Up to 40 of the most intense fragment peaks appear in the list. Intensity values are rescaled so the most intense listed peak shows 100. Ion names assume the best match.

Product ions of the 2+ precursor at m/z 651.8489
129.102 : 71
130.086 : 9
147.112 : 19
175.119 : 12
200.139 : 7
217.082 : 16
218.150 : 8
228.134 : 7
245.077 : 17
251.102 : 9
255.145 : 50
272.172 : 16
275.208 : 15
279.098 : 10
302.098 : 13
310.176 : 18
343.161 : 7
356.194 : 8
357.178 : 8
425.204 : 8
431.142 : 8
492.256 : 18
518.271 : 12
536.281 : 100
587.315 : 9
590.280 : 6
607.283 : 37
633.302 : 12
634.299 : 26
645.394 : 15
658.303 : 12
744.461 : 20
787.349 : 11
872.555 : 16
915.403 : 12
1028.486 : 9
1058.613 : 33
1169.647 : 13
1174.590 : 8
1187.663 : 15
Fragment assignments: 147.11 -> y1 +K, 275.21 -> y2 +K, 645.39 -> y5 +EQL, 744.46 -> y6 +V, 872.56 -> y7 +K, 1058.61 -> y9 +GE, 1187.66 -> y10 +E, 245.08 -> b2 +DE, 302.10 -> b3 +G, 431.14 -> b4 +E, 658.30 -> b6 +KV, 787.35 -> b7 +E, 915.40 -> b8 +Q, 1028.49 -> b9 +L, 129.10 -> y1-H2O, 130.09 -> y1-NH3, 1169.65 -> y10-H2O, 217.08 -> a2, 357.18 -> internal VEQ
ID: DEGEKVEQLKK
Probability: 0.99
Mass error: +0.4 ppm
Cleavages seen: 10 of 10
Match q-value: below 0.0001
Order taken from the database: none

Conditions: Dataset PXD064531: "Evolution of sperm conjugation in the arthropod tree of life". Experimental condition: organism: Cuerna striata; material: spermatostyles (pooled from several males); extract: SDS-PAGE gel slice, in-gel tryptic digest; fraction: gel slice 2. Digestion: trypsin. Mass spectrometer: Orbitrap Fusion Lumos.